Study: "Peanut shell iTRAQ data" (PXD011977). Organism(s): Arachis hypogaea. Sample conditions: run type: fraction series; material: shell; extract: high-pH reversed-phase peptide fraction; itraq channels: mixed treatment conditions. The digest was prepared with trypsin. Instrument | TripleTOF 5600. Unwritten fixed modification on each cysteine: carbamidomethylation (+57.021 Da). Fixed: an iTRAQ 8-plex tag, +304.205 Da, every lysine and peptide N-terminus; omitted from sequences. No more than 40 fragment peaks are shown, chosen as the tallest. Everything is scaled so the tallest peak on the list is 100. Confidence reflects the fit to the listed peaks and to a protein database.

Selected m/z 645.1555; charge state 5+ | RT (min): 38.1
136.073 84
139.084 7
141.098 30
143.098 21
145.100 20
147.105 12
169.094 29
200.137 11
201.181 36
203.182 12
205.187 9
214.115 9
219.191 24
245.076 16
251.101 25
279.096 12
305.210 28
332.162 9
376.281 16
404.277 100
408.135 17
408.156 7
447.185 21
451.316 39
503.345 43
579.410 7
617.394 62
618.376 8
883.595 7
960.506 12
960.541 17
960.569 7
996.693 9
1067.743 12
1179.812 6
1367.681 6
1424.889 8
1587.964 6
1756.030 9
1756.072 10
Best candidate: VVNIDDYEDVPAYDELALKK (very strong, 99%)
Calculated monoisotopic mass: 3220.7635 Da | Share of listed intensity explained: 63% | Cleavages seen: 11 of 19 | Protein match: Cysteine proteinase (Ahy_A06g030910, A0A445CXS3) | Residues: 244-263 | Protein's organism: Arachis hypogaea | Measured neutral mass: 3220.741 Da | Order not fixed by the main ion series: I4-D6, Y7-D9, P11-A12, D14-L16, L18-K19
Annotated peaks: 136.073 = immonium Y, 245.076 = int. ED, 251.101 = int. DY-CO, 279.096 = int. DY, 305.210 = whole tag, 332.162 = int. PAY, 376.281 = a1, 404.277 = b1, 447.185 = int. PAYD, 451.316 = y1, 503.345 = b2, 617.394 = b3, 960.541 = b6, 996.693 = y3, 1067.743 = y4, 1367.681 = b9, 1424.889 = y7, 1587.964 = y8, 1756.030 = y10